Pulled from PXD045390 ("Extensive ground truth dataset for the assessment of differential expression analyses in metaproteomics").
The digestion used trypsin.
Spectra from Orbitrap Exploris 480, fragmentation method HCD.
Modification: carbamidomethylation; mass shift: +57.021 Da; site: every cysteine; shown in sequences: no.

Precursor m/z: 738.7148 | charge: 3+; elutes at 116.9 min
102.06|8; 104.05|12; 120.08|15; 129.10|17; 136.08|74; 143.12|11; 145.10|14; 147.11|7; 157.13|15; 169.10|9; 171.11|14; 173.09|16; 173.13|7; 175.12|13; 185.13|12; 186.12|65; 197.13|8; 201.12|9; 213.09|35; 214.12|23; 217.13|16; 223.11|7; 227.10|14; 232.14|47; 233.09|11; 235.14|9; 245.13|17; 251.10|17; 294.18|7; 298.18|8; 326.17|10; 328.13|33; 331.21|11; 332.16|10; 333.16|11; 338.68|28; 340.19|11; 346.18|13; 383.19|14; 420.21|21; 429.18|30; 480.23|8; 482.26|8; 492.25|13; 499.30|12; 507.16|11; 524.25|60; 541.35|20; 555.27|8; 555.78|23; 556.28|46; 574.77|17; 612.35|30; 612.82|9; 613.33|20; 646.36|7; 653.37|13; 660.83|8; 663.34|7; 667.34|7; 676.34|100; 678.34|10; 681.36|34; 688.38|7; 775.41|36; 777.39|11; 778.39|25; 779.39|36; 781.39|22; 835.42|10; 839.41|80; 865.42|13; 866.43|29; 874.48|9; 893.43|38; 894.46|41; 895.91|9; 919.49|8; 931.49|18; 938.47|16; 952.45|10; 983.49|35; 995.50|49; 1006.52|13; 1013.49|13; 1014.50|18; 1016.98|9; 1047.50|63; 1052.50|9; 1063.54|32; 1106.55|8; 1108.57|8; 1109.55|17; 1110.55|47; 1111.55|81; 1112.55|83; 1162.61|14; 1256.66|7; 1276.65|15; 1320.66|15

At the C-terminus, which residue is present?
R, that is, arginine.

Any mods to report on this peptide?
Yes, the peptide bears oxidation on M19.

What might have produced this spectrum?
NVPELGGGGLPDIGVYPVM[Oxidation]GTR
How sure: 0.99

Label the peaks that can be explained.
E immonium 102.06, M immonium 104.05, Y immonium 136.08, y1 175.12, a2 186.12, b2 214.12, internal-VPE 326.17, y6^2 338.68, internal-PEL 340.19, y7^2 420.21, y4 480.23, internal-PDIGV 482.26, y6-64 612.35, y12^2 660.83, b7 667.34, y6 676.34, y7-64 775.41, b9 781.39, y7 839.41, y8-64 874.48, b10 894.46, y9-64 931.49, y8 938.47, y9 995.50, b12 1106.55, y10 1108.57, y12-64 1256.66, b14 1276.65, y12 1320.66